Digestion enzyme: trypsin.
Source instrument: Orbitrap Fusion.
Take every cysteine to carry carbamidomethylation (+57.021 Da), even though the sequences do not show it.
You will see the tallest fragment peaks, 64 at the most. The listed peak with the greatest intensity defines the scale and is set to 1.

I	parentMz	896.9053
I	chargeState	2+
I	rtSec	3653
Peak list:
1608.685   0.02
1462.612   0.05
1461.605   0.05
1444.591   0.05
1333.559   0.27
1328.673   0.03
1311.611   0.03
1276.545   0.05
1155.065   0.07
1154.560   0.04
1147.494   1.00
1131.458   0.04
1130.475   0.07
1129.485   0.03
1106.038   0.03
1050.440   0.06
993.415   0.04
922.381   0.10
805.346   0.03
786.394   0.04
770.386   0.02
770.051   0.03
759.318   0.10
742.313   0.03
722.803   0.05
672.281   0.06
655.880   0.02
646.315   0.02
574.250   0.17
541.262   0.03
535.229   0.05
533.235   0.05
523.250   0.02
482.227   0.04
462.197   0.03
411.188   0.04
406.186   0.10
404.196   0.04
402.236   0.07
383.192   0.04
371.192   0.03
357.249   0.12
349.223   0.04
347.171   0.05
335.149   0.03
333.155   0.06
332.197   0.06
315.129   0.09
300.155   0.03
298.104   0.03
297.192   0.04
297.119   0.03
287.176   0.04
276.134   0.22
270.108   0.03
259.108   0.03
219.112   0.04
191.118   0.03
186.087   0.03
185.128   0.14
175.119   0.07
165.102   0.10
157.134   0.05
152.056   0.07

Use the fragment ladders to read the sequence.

For precursor m/z 896.9053 and charge 2+: neutral mass 1791.796 Da.

y ions, from the C-terminus, starting at water plus a proton (19.018):
y1 175.119: +156.101 = R
y2 335.149: +160.030 = C(+57.02)
y3 406.186: +71.037 = A
y4 535.229: +129.043 = E
y5 672.281: +137.052 = H
y6 759.318: +87.037 = S
y7 922.381: +163.063 = Y
y8 993.415: +71.034 = A
y9 1050.440: +57.025 = G
y10 1147.494: +97.054 = P
y11 1276.545: +129.051 = E
y12 1333.559: +57.014 = G
y13 1461.605: +128.046 = Q
y14 1608.685: +147.080 = F
Interval from the last y ion to the full peptide (MH+): 184.12 = a gap that fits A + L/I (order open)

Starting from a proton (1.007), the b series reads from the N-terminus:
b2 185.128: +184.121 = a gap that fits A + L/I (order open)
b3 332.197: +147.069 = F
b ion 646.315: +314.118 = a gap that fits Q + W (order open)

Result: (184.121 Da)FQGEPGAYSHEACR, incomplete where a mass is shown.

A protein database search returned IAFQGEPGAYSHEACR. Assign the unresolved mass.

IA weighs 184.121, for the gap of 184.121.
Total: 1791.800 Da calculated, 1791.796 Da from the precursor.

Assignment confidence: very high, 99%
Peaks accounted for:
157.134,a2
175.119,y1
185.128,b2
186.087,QG internal
191.118,AF-CO internal
219.112,AF internal
276.134,FQ internal
297.119,QGE-H2O internal
315.129,QGE internal
332.197,b3
333.155,FQG internal
335.149,y2
347.171,AFQ internal
406.186,y3
462.197,FQGE internal
535.229,y4
574.250,y10²⁺
646.315,b6
672.281,y5
722.803,y13-NH3²⁺
759.318,y6
922.381,y7
993.415,y8
1050.440,y9
1129.485,y10-H2O
1130.475,y10-NH3
1147.494,y10
1276.545,y11
1333.559,y12
1444.591,y13-NH3
1461.605,y13
1462.612,y13 iso1
1608.685,y14